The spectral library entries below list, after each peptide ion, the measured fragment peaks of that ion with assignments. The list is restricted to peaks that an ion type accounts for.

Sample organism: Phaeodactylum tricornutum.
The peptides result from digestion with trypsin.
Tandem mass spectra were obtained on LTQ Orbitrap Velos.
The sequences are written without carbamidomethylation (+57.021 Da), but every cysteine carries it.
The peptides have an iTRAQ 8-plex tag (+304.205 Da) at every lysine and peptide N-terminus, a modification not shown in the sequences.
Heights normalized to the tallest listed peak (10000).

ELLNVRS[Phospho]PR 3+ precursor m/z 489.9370
- 112.087 ... 496 (Imm-R-NH3)
- 175.118 ... 2443 (y1+)
- 254.160 ... 364 (y2-H2O+)
- 255.145 ... 471 (y2-NH3+)
- 272.171 ... 8545 (y2+)
- 305.207 ... 403 (whole tag)
- 341.193 ... 301 (y3-H3PO4+)
- 434.249 ... 3511 (b1+)
- 457.276 ... 10000 (precursor-H3PO4+++)
- 468.792 ... 418 (y8-H3PO4++)
- 515.316 ... 1172 (b6++)
- 519.343 ... 270 (a2+)
- 547.334 ... 2142 (b2+)
- 549.828 ... 3428 (b7-H3PO4++)
- 660.414 ... 687 (b3+)
- 774.461 ... 1031 (b4+)
P(correct): 0.99